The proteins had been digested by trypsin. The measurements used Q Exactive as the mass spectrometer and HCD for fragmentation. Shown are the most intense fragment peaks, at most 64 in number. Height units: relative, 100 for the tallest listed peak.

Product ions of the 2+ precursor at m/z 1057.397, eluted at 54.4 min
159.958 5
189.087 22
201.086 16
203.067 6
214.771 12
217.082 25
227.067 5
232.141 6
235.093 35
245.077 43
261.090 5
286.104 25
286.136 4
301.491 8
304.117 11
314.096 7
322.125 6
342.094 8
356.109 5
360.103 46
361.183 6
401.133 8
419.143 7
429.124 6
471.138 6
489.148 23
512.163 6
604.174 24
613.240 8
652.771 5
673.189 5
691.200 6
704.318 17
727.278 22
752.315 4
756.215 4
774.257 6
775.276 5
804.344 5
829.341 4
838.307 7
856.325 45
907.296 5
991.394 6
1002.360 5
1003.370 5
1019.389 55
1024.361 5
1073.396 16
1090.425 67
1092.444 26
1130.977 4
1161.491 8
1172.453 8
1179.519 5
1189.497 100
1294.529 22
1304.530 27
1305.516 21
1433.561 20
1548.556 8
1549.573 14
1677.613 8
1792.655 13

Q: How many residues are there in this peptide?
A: It has 18 residues.

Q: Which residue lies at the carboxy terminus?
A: Aspartate [D].

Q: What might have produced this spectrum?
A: METNHNEYAVDEDEDSTD
Probability: 0.99
Other candidates: none in contention

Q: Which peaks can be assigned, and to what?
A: internal-ST = 189.087 | internal-DS = 203.067 | y2-H2O = 217.082 | internal-DE-H2O = 227.067 | y2 = 235.093 | internal-DE = 245.077 | b2 = 261.090 | y3-H2O = 304.117 | y3 = 322.125 | internal-DED-H2O = 342.094 | internal-DED = 360.103 | y4-H2O = 419.143 | internal-DEDE = 489.148 | b5 = 613.240 | b11^2 = 652.771 | b6 = 727.278 | b7-H2O = 838.307 | b7 = 856.325 | a8 = 991.394 | b8-NH3 = 1002.360 | b8-NH3 iso1 = 1003.370 | b8 = 1019.389 | y9 = 1024.361 | b9-NH3 = 1073.396 | b9 = 1090.425 | a10 = 1161.491 | b10-NH3 = 1172.453 | b10 = 1189.497 | b11 = 1304.530 | b12 = 1433.561 | b14 = 1677.613 | b15 = 1792.655

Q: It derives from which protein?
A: F-box only protein 3 (FBXO3, A0A8V1A7K2, Gallus gallus), residues 414 to 431.

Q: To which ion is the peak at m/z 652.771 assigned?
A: The peak at m/z 652.771 belongs to b11^2, i.e. the first 11 residues (METNHNEYAVD), charge 2+.

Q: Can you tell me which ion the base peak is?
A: The ion at m/z 1189.497 is b10, corresponding to the first 10 residues (METNHNEYAV), charge 1+.

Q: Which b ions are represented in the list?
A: b2, b5, b6, b7, b8, b9, b10, b11, b12, b14 and b15.